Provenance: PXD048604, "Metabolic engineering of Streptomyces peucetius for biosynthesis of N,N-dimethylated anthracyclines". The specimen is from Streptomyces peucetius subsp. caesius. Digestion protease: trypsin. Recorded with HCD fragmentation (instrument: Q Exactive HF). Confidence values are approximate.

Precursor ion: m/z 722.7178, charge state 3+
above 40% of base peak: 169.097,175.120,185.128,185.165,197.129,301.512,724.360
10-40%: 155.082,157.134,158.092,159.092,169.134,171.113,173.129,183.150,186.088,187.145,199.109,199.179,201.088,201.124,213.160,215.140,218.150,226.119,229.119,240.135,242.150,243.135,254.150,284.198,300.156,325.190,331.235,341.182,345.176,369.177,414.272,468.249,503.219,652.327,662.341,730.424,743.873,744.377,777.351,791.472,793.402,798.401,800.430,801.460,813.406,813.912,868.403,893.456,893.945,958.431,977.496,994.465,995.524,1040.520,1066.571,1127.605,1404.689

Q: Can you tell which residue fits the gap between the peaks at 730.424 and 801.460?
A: Gap: 71.036 | Match: alanine (A) | Residue mass: 71.037

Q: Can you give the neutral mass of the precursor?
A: The expression (m/z − 1.00728) × 3 evaluates to 2165.132 Da.

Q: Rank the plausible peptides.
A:
- IVPAAEVYEQAH[+57.0215]AWAAALAK, 90%

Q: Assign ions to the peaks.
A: y2 at 218.150, y3 at 331.235, y7 at 730.424, y8 at 801.460, y9 at 995.524, y10 at 1066.571, y12^2 at 662.341, y13^2 at 743.873, y14^2 at 793.402, y16^2 at 893.456, y18^2 at 977.496, b2 at 213.160, y2-NH3 at 201.124, a2 at 185.165, int PAA at 240.135, int AEV at 300.156, int PAAE at 369.177, imm W at 159.092, y13^2 13C at 744.377

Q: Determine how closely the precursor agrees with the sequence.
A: Expected m/z 722.7163; deviation +2.1 ppm.

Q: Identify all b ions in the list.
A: b2.

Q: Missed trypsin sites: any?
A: There are none.

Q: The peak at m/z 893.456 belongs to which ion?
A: For m/z 893.456, the assignment is y16^2: the last 16 residues (AEVYEQAHAWAAALAK), charge 2+.